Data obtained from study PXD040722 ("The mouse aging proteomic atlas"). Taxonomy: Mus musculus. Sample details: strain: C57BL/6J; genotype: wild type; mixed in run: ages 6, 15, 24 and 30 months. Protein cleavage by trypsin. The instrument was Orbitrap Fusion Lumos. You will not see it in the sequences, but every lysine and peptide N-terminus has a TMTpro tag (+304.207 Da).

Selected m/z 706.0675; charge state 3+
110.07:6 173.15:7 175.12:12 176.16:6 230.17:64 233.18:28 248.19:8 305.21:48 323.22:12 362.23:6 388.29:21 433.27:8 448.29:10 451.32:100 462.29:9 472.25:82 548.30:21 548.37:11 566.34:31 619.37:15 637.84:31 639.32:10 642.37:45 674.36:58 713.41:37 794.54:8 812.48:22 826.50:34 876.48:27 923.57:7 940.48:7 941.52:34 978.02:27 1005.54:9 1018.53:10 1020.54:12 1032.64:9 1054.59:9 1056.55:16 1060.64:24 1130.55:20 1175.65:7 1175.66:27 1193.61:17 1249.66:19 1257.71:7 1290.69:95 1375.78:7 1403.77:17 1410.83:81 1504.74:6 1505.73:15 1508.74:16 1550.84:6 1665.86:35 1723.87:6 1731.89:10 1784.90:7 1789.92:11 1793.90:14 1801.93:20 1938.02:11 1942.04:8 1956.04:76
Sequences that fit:
1. GKEHDDIFDK, 0.99
Precursor mass error: +1.2 ppm
Intensity explained: 39%
Cleavages seen: 9 of 9
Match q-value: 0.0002
Precursor neutral mass: 2115.181 Da
Residues whose order the peaks leave open: none
Fragment annotation: {"y1": 451.32, "b6": 1290.69, "intact tag": 305.21, "y3": 713.41, "b9": 1665.86, "y4": 826.50, "y5": 941.52, "y2": 566.34, "b5": 1175.66, "b4": 1060.64, "y7": 1193.61, "b7": 1403.77, "y6": 1056.55, "b3++": 462.29, "a4": 1032.64, "b2": 794.54, "b3": 923.57, "a7": 1375.78, "b1": 362.23, "H immonium": 110.07, "b8": 1550.84}